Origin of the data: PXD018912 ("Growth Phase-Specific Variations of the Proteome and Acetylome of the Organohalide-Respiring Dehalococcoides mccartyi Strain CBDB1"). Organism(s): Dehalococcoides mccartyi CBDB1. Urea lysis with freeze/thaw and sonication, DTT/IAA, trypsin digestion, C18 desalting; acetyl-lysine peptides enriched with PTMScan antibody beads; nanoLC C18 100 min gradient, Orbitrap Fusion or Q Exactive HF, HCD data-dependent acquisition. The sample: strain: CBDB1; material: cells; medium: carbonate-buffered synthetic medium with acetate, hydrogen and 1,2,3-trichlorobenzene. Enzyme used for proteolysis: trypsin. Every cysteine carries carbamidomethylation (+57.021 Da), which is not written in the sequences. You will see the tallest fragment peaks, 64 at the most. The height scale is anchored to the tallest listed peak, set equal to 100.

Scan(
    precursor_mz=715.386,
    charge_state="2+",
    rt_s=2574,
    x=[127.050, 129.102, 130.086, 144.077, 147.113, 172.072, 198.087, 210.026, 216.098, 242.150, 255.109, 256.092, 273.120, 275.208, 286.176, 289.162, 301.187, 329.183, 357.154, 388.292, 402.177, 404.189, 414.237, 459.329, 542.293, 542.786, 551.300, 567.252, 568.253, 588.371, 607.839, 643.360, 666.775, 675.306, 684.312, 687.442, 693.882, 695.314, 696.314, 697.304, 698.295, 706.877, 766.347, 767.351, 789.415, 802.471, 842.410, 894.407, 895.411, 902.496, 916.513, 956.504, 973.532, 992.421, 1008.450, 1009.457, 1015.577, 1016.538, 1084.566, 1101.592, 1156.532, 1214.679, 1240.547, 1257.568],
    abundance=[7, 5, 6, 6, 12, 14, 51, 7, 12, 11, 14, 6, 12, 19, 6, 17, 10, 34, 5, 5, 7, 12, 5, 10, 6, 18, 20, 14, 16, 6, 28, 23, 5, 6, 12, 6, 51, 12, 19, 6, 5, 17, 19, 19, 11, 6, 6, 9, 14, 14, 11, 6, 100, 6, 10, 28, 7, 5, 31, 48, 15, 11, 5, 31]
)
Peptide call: (carb)-TALQGNDVEAIKK
ID confidence: highly likely
PTMs: carbamylation on the N-terminus
Chemical formula: C60H104N18O22
Matched intensity: 55%
Bond coverage: 12 of 12
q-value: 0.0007
Source protein: Chaperone protein DnaK (dnaK, Q3ZYV1)
Residues: 574-586
Precursor neutral mass: 1428.757 Da
Annotation:
147.11,y1
275.21,y2
388.29,y3
459.33,y4
588.37,y5
687.44,y6
802.47,y7
916.51,y8
973.53,y9
1101.59,y10
551.30,y10++
1214.68,y11
607.84,y11++
643.36,y12++
216.10,b2
329.18,b3
842.41,b8
129.10,y1-H2O
130.09,y1-NH3
956.50,y9-NH3
1084.57,y10-NH3
542.29,y10-H2O++
542.79,y10-NH3++
198.09,b2-H2O
301.19,a3
706.88,precursor-NH3++
144.08,internal GN-CO
172.07,internal GN
242.15,internal LQ